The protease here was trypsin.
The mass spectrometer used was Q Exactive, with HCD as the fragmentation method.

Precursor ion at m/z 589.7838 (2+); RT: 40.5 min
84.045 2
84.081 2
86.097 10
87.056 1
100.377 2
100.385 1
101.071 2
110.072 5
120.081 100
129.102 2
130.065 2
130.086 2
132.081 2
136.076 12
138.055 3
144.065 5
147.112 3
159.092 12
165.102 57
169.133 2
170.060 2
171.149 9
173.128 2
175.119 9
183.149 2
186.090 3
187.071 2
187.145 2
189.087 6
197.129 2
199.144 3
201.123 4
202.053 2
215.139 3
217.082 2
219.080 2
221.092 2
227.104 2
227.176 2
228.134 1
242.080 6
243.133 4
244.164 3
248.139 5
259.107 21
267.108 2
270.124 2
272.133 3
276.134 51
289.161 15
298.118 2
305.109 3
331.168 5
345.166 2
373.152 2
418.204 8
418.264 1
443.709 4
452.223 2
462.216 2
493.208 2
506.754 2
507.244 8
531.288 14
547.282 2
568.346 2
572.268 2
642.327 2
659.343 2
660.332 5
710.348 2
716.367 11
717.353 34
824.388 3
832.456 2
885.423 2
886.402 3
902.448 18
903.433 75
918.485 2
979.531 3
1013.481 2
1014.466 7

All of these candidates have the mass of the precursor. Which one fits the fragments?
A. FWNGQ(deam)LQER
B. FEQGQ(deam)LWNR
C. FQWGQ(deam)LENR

The peptide is FQWGQ(deam)LENR (C). Matching b and y ions: 1 for A, 3 for B and 10 for C.

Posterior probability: 99%
What each peak is: 84.045 -> E-H2O immonium; 86.097 -> L/I immonium; 87.056 -> N immonium; 101.071 -> Q immonium; 120.081 -> F immonium; 159.092 -> W immonium; 175.119 -> y(1)+; 187.071 -> GQ(deam) internal; 215.139 -> Q(deam)L-CO internal; 243.133 -> Q(deam)L internal; 248.139 -> a(2)+; 259.107 -> b(2)-NH3+; 272.133 -> y(2)-NH3+; 276.134 -> b(2)+; 289.161 -> y(2)+; 373.152 -> WGQ(deam) internal; 418.204 -> y(3)+; 443.709 -> y(7)-NH3++; 452.223 -> y(7)++; 462.216 -> b(3)+; 507.244 -> y(8)-H2O++; 531.288 -> y(4)+; 642.327 -> y(5)-H2O+; 660.332 -> y(5)+; 717.353 -> y(6)+; 885.423 -> y(7)-H2O+; 886.402 -> y(7)-NH3+; 903.433 -> y(7)+; 1013.481 -> y(8)-H2O+; 1014.466 -> y(8)-NH3+